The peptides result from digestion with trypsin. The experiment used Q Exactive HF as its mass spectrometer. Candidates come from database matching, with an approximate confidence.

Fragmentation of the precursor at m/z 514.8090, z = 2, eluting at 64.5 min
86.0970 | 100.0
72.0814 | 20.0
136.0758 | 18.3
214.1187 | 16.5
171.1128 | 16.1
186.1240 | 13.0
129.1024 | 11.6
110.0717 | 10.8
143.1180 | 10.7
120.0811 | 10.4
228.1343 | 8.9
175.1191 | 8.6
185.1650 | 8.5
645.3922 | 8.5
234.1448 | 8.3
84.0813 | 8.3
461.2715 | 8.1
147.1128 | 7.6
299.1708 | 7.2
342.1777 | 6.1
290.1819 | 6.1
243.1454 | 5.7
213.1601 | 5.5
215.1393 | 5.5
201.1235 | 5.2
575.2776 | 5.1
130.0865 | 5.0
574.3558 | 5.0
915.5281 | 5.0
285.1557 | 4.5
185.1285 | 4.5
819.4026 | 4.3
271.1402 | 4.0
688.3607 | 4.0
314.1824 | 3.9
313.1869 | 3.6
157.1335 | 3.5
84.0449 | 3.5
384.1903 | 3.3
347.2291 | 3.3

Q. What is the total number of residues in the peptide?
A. Number of residues: 11.

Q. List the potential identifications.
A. IGGGVAINLSK (confident)

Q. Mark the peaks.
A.
* 72.08 = V immonium
* 84.08 = K-NH3 immonium
* 86.10 = L/I immonium
* 129.10 = y_1-H2O
* 130.09 = y_1-NH3
* 143.12 = a_2
* 147.11 = y_1
* 157.13 = internal-AI-CO
* 171.11 = b_2
* 185.13 = internal-AI
* 201.12 = internal-LS
* 214.12 = internal-GGV
* 228.13 = b_3
* 234.14 = y_2
* 271.14 = internal-GGGV
* 285.16 = b_4
* 299.17 = internal-AIN
* 347.23 = y_3
* 461.27 = y_4
* 574.36 = y_5
* 645.39 = y_6
* 915.53 = y_10

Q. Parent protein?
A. Ribonucleoside-diphosphate reductase (rir1, Q9Z5C8), residues 213 to 223 (shared; other genes: 5).

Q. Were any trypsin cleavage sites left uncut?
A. There are none.

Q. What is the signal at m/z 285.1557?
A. m/z 285.1557 is due to b_4, that is, the first 4 residues (IGGG), charge 1+.